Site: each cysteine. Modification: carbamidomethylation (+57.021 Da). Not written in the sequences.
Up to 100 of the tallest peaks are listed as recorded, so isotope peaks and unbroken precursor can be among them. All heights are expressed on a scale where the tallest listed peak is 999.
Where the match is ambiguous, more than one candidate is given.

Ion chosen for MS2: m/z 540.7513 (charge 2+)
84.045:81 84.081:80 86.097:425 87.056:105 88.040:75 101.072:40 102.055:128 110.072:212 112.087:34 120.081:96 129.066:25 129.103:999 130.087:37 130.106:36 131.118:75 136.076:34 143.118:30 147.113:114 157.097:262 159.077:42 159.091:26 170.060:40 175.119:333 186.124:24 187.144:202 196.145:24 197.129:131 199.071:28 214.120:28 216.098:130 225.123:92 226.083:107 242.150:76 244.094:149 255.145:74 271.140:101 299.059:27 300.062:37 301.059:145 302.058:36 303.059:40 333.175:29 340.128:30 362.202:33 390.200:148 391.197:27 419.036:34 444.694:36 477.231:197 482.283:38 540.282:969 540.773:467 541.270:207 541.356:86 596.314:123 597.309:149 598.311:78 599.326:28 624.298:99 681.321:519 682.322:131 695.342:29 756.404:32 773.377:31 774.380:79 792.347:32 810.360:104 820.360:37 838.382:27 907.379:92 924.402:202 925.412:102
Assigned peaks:
ion	m/z
y1	147.11
y3	333.18
y4	390.20
y5	477.23
y6	624.30
y7	681.32
y8	810.36
y9	924.40
b2	157.10
b3	271.14
y1-NH3	130.09
y8-H2O	792.35
y9-NH3	907.38
a2	129.10
int(VN-CO)	186.12
int(VN)	214.12
int(NE-CO)	216.10
int(NE-H2O)	226.08
int(NE)	244.09
imm E-H2O	84.05
imm K-NH3	84.08
imm N	87.06
imm E	102.06
imm F	120.08
a2 iso1	130.11
y7 iso1	682.32
y9 iso1	925.41
Candidate: GVNEGFSGGEK [99%]
Chemical formula: C45H69N13O18 | Mass error: -0.3 ppm | Intensity explained: 46% | Organism: Frankia alni | Observed mass: 1079.488 Da | Stretches of unproven order: G1-V2, G9-E10

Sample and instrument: The sample was obtained from Frankia alni ACN14a. The sample: strain: ACN14a. Digestion enzyme: trypsin. Spectrometer: Q Exactive.